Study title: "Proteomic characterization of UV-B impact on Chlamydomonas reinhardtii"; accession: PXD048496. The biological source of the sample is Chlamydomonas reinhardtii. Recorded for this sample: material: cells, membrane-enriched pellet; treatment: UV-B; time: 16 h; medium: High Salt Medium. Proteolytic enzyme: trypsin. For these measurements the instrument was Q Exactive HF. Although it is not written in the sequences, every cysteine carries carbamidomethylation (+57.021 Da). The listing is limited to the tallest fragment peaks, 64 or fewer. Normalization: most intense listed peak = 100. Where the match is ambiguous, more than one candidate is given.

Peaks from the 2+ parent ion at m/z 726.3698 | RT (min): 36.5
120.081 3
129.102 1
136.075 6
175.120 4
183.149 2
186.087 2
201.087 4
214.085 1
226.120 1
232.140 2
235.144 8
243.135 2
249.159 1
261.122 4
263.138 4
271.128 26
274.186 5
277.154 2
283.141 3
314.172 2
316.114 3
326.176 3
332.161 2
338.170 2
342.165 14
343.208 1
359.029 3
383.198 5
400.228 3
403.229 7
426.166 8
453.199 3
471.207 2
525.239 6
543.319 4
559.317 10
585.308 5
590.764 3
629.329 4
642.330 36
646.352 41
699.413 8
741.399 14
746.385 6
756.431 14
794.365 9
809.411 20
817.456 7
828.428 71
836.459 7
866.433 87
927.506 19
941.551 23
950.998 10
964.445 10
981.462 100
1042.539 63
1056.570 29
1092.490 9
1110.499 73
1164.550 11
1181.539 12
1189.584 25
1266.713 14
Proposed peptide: VYFDVSVGGQPAGR
Probability: 0.99
PTMs: none; Chemical formula: C65H98N18O20; Precursor error: +3.1 ppm; Share of listed intensity explained: 32%; Bonds covered: 10 of 13; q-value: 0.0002
Labelled peaks:
| m/z | ion |
|---|---|
| 120.08 | F immonium |
| 136.08 | Y immonium |
| 175.12 | y1 |
| 226.12 | int. PAG |
| 232.14 | y2 |
| 235.14 | a2 |
| 263.14 | b2 |
| 283.14 | int. GQP |
| 383.20 | y4-NH3 |
| 400.23 | y4 |
| 426.17 | int. YFD |
| 525.24 | b4 |
| 585.31 | y6 |
| 642.33 | y7 |
| 741.40 | y8 |
| 828.43 | y9 |
| 927.51 | y10 |
| 1042.54 | y11 |
| 1189.58 | y12 |